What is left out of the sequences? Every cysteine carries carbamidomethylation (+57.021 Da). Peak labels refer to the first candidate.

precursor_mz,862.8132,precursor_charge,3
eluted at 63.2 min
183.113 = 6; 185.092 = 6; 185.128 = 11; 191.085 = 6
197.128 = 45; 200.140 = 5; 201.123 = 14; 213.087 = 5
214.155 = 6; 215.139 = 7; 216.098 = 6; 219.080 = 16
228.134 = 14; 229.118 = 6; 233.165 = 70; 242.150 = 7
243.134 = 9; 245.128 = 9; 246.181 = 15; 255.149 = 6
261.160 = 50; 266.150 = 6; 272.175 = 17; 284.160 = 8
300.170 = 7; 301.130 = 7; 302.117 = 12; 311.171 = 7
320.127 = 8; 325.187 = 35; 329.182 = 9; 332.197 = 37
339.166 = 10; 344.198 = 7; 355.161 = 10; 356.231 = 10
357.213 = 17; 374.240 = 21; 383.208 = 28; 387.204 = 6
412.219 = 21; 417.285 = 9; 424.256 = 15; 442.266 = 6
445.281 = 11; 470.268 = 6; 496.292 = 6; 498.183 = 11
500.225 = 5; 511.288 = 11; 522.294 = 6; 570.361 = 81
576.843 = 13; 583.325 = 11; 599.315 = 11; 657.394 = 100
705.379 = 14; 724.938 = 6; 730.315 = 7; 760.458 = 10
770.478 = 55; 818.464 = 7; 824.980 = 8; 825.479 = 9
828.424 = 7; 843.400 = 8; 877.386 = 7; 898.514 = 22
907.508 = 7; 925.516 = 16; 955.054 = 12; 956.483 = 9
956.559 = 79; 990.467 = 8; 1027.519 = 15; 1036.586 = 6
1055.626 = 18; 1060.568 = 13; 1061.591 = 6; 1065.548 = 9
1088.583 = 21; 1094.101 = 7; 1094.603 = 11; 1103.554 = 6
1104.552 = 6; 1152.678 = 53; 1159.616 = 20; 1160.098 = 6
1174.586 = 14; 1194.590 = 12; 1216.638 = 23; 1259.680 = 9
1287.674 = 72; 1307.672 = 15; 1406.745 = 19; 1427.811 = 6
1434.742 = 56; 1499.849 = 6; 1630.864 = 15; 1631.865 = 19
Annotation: 183.113 -> int. LS-18; 185.092 -> int. SP; 185.128 -> int. IA; 197.128 -> int. PV; 200.140 -> int. VQ-28; 201.123 -> int. LS; 215.139 -> int. LT; 228.134 -> int. VQ; 233.165 -> a2; 245.128 -> int. FP; 246.181 -> y2; 261.160 -> b2; 266.150 -> int. SPV-18; 272.175 -> int. WL-28; 284.160 -> int. SPV; 300.170 -> int. WL; 301.130 -> int. HY; 325.187 -> int. PVQ; 332.197 -> b3; 344.198 -> int. FPV; 356.231 -> y3-18; 357.213 -> y3-17; 374.240 -> y3; 383.208 -> int. PVW; 387.204 -> int. WLS; 412.219 -> int. SPVQ; 417.285 -> a4; 424.256 -> int. PVQV; 445.281 -> b4; 470.268 -> y8-17^2+; 496.292 -> int. PVWL; 570.361 -> y5; 576.843 -> y10^2+; 583.325 -> int. PVWLS; 657.394 -> y6; 770.478 -> y7; 907.508 -> b8-18; 925.516 -> b8; 956.559 -> y8; 1055.626 -> y9; 1088.583 -> b9; 1152.678 -> y10; 1159.616 -> b10; 1216.638 -> b11; 1259.680 -> a12; 1287.674 -> b12; 1406.745 -> a13; 1427.811 -> y13; 1434.742 -> b13; 1630.864 -> b15; 1631.865 -> b15 isotope
Top hit: FIAILTEHYAGAFPVWLSPVQVK - 0.99
Modified residues: none
Formula: C127H188N28O30
Monoisotopic mass: 2585.4046 Da
Intensity explained: 74%
Bonds covered: 16 of 22
Protein match: Threonine--tRNA ligase (thrS, A3DET1)
Precursor neutral mass: 2585.418 Da
Order taken from the database: F1-I2, L5-H8, P19-V20, V22-K23

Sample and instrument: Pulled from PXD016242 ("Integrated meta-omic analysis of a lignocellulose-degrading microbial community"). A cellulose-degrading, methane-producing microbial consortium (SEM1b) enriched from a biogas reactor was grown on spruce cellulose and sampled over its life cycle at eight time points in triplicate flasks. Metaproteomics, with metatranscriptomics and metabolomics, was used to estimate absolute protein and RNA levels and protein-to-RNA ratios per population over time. Recorded for this sample: organism: SEM1b microbial consortium (Ruminiclostridium thermocellum, Coprothermobacter proteolyticus, Methanothermobacter thermautotrophicus and others); material: cells from culture; medium: spruce cellulose medium; time: 23 h. Proteolysis: trypsin. Acquisition: HCD on Q Exactive.